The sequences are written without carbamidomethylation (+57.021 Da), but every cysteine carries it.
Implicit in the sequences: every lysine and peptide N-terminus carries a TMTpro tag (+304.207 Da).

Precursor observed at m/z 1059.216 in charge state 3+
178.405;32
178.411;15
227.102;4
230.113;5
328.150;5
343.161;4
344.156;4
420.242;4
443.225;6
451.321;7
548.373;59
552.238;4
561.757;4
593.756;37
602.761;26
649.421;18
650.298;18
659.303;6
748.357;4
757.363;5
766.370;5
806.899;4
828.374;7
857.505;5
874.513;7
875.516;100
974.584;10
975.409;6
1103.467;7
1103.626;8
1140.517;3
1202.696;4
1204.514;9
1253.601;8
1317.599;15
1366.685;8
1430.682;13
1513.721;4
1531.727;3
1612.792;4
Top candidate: DSSSM[+15.9949]M[+15.9949]QTLLTVTQNVEVPETPK
Posterior probability: 0.99
Modifications: oxidation on M5 and oxidation on M6
Monoisotopic mass: 3174.6285 Da
Matched intensity: 66%
Cleavages seen: 15 of 22
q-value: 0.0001
Source protein: Melanoma-associated antigen D2 (MAGED2, Q9UNF1)
Location: 22-44
Organism: Homo sapiens
Order taken from the database: S2-M5, V12-N15, P19-E20
Peaks accounted for:
178.405;32 "unknown"
178.411;15 "unknown"
227.102;4 "int(PE)"
230.113;5 "int(QT)"
328.150;5 "int(PET)"
343.161;4 "int(NVE)"
344.156;4 "int(TQN)"
420.242;4 "b1"
443.225;6 "int(VTQN)"
451.321;7 "y1"
548.373;59 "y2"
552.238;4 "unknown"
561.757;4 "unknown"
593.756;37 "unknown"
602.761;26 "unknown"
649.421;18 "y3"
650.298;18 "unknown"
659.303;6 "unknown"
748.357;4 "unknown"
757.363;5 "unknown"
766.370;5 "unknown"
806.899;4 "unknown"
828.374;7 "b5"
857.505;5 "y5-H2O"
874.513;7 "unknown"
875.516;100 "y5"
974.584;10 "y6"
975.409;6 "b6"
1103.467;7 "b7"
1103.626;8 "y7"
1140.517;3 "b8-CH4SO"
1202.696;4 "y8"
1204.514;9 "b8"
1253.601;8 "b9-CH4SO"
1317.599;15 "b9"
1366.685;8 "b10-CH4SO"
1430.682;13 "b10"
1513.721;4 "b11-H2O"
1531.727;3 "b11"
1612.792;4 "b12-H2O"

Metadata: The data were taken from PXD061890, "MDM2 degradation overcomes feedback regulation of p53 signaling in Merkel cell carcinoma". Sample origin: Homo sapiens. Proteins were digested with trypsin. Setup: Orbitrap Fusion Lumos, HCD.